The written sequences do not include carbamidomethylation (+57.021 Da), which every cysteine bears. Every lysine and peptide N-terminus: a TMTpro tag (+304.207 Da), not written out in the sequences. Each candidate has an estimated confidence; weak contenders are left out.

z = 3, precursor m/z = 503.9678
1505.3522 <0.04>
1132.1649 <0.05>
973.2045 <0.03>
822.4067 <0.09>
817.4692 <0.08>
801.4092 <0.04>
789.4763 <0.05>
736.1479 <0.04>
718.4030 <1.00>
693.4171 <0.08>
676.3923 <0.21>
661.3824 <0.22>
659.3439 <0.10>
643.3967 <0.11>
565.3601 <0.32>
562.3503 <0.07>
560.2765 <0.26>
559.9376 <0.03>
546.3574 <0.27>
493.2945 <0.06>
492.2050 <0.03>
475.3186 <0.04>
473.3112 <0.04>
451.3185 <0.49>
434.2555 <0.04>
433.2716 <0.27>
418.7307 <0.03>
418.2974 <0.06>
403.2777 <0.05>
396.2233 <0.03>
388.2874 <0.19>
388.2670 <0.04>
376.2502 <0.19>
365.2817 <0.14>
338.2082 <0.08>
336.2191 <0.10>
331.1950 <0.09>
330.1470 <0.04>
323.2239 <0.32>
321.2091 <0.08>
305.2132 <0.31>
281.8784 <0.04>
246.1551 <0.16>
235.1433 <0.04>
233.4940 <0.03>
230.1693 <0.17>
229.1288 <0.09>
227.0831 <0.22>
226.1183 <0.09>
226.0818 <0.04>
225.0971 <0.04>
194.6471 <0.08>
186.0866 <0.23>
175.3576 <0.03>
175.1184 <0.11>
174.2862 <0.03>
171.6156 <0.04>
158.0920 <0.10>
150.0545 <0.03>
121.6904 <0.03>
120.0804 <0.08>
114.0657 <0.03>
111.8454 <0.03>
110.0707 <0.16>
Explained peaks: 451.3185 [y1], 565.3601 [y2], 693.4171 [y3], 376.2502 [b1], 433.2716 [b2], 546.3574 [b3], 661.3824 [b4], 718.4030 [b5], 817.4692 [b6], 676.3923 [y3-NH3], 789.4763 [a6], 305.2132 [cleaved tag]
Peptide: AGLDGVQNK (confidence 99%)
Elemental formula: C53[13C]14H114N14[15N]4O20 | Theoretical neutral mass: 1508.8808 Da | Mass error: +0.5 ppm | Intensity explained: 46% | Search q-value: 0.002 | Measured neutral mass: 1508.882 Da | Specificity: one end was not made by the enzyme

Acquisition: The digestion used trypsin. Recorded on Orbitrap Exploris 480. These are deconvoluted peaks, so an ion of higher charge, the precursor included, can appear at its 1+ m/z.